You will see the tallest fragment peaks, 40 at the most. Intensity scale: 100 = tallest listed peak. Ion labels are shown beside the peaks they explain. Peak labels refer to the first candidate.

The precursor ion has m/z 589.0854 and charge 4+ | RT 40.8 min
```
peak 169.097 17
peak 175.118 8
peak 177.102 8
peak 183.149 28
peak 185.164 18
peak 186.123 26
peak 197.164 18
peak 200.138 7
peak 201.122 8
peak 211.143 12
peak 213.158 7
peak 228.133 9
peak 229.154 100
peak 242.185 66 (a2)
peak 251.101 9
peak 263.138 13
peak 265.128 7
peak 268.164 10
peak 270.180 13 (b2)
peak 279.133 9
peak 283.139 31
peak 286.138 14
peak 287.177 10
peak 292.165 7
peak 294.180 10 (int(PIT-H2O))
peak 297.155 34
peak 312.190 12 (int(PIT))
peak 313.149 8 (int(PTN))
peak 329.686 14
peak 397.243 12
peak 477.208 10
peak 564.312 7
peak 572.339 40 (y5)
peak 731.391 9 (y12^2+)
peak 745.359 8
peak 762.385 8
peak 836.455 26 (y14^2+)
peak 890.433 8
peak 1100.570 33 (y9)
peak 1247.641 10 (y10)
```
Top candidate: [Carbamidomethyl]-LVINGKPITIFQERDPTNIK, 35%
Measured neutral mass: 2352.312 Da

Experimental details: Recorded for this sample: genotype: wild type. Protein cleavage by trypsin. Method used for fragmentation: HCD.